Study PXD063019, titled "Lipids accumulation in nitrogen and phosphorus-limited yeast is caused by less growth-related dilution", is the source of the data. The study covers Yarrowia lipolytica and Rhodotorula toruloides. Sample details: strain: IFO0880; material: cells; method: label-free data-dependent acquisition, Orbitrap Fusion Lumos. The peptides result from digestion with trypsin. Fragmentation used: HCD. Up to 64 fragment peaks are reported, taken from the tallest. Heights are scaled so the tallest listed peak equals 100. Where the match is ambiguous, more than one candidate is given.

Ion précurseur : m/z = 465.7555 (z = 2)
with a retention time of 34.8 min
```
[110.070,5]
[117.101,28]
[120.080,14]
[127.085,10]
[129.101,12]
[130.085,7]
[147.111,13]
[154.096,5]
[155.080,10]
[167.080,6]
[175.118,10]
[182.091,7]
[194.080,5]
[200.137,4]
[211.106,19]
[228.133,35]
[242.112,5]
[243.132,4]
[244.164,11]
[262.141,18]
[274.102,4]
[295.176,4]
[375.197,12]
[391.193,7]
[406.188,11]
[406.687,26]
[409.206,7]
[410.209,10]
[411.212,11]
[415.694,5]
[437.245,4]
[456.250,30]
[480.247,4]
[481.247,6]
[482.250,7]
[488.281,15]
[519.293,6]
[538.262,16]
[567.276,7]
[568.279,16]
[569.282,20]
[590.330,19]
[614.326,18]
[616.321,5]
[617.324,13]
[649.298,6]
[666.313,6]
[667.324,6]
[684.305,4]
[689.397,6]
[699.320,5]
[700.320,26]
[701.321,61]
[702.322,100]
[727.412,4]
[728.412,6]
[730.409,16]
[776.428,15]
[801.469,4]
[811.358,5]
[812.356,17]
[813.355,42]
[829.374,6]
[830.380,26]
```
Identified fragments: y1 147.111, y2 244.164, y4 519.293, y5 590.330, y6 689.397, y7 776.428, y8 2+ 437.245, b2 155.080, b3 242.112, y1-H2O 129.101, y1-NH3 130.085, a2 127.085, Imm-F 120.080
Leading candidate: GPSVAFQPK
Certainty: highly likely, 90%
Calculated monoisotopic mass: 929.4971 Da
Error: -0.7 ppm
Cleavages seen: 7 of 8
Likely also present: LRQSELQFESR, charge 3, m/z 464.91; its peaks: y1 175.118, y3 391.193, y4 538.262, b5 614.326, b6 727.412